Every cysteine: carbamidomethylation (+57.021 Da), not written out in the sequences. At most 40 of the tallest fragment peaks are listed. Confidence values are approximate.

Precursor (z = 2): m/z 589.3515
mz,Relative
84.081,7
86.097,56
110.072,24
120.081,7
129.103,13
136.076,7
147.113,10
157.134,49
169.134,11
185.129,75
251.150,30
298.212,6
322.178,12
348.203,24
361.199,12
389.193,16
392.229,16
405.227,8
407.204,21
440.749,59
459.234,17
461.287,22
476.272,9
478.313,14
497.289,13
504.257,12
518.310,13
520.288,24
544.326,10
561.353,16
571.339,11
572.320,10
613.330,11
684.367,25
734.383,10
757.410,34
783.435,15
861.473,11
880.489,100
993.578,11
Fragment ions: 84.081 Imm-K-NH3; 86.097 Imm-L/I; 110.072 Imm-H; 129.103 y1-H2O; 147.113 y1; 157.134 a2; 185.129 b2; 251.150 internal HL; 298.212 b3; 405.227 internal PVAH; 440.749 y8 2+; 476.272 y4; 497.289 y9 2+; 518.310 internal PVAHL; 613.330 y5; 684.367 y6; 783.435 y7; 880.489 y8; 993.578 y9
Sequence: AILPVAHLTDK (prob. 0.99)
Mods: none; Monoisotopic mass: 1176.6867 Da; Share of listed intensity explained: 63%; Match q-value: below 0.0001; Source protein: rRNA biogenesis protein RRP5 (SMACR_00089, A0A8S8ZGI9); Protein positions: 740-750; Taxon: Sordaria macrospora; Observed mass: 1176.688 Da; Order not fixed by the main ion series: A1-I2, L8-D10

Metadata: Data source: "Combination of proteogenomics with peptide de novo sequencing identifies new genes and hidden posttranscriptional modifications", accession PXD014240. Sample from Sordaria macrospora. Sample conditions: strain: R19027 (wild type); genotype: wild type; genome: PRJNA391581; material: mycelium; time: 7 days; medium: BMM liquid medium; method: trypsin digestion, pH 8. Protease for the digest: trypsin.